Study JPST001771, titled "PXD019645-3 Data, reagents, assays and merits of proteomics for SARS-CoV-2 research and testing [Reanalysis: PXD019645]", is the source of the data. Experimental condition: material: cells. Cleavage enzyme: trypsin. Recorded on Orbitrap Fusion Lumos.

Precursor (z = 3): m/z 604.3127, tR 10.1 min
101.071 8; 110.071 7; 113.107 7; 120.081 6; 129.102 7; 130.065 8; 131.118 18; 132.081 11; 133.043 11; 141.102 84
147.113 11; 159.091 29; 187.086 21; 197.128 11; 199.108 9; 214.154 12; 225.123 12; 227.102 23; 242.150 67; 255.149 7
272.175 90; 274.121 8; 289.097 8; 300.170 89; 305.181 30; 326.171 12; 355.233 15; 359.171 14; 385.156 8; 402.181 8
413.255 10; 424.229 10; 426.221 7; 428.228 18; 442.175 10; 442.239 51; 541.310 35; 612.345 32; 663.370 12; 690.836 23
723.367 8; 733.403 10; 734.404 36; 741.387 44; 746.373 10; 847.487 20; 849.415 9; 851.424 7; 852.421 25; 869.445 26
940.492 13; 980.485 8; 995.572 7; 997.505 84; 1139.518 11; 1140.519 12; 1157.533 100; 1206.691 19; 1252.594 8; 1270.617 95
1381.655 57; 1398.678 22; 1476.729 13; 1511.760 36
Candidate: IWLQLC(+57.02)GAQEAVHSAK
Estimated confidence: near certain, 99%
Calculated mass: 1809.9196 Da | Bond coverage: 13 of 15
Fragment matches:
147.113 → y1
305.181 → y3
442.239 → y4
612.345 → y6
741.387 → y7
869.445 → y8
997.505 → y10
1157.533 → y11
1398.678 → y13
1511.760 → y14
849.415 → y15 2+
300.170 → b2
413.255 → b3
541.310 → b4
1270.617 → b11
129.102 → y1-H2O
424.229 → y4-H2O
852.421 → y8-NH3
426.221 → y8-H2O 2+
980.485 → y10-NH3
1139.518 → y11-H2O
1381.655 → y13-NH3
690.836 → y13-H2O 2+
272.175 → a2
214.154 → internal LQ-CO
242.150 → internal LQ
274.121 → internal LC(+57.02)
289.097 → internal C(+57.02)GA
355.233 → internal LQL
402.181 → internal QLC(+57.02)
428.228 → internal WLQ
101.071 → immonium Q
110.071 → immonium H
133.043 → immonium C(cam)
159.091 → immonium W
1140.519 → y11-H2O isotope